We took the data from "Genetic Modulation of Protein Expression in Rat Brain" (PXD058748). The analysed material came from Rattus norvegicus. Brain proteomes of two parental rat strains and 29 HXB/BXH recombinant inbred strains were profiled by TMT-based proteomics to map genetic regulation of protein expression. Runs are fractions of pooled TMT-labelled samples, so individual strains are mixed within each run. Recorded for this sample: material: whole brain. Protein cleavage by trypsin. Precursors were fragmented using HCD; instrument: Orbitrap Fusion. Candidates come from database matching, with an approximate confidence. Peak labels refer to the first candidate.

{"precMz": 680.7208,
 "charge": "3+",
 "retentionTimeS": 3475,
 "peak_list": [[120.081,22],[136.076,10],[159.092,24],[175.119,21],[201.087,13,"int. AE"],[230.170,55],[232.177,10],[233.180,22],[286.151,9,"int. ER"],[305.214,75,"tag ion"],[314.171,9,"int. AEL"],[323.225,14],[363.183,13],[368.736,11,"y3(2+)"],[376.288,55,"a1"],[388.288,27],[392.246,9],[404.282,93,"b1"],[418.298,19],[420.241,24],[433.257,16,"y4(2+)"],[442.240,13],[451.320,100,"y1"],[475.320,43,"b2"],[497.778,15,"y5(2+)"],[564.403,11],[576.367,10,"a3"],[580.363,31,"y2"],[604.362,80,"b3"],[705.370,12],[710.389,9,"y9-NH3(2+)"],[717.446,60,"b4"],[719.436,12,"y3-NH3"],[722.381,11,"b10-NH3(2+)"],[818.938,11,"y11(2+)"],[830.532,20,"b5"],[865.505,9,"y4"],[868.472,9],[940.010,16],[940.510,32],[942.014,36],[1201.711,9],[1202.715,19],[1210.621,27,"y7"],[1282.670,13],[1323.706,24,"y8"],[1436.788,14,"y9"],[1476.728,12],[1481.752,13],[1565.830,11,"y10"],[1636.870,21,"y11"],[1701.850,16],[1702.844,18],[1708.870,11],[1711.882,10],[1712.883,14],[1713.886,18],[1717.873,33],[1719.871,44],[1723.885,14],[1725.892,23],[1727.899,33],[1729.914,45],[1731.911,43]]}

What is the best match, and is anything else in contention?
[TMTpro]-VAELLSEEEREK[TMTpro] (0.99)

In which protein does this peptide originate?
Janus kinase and microtubule interacting protein 3 (Jakmip3, D3ZXX4), residues 761 to 772.

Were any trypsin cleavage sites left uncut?
1 in total, after R10.

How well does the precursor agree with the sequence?
Theoretical m/z 680.7205; mass error +0.5 ppm.

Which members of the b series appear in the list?
b1, b2, b3, b4 and b5.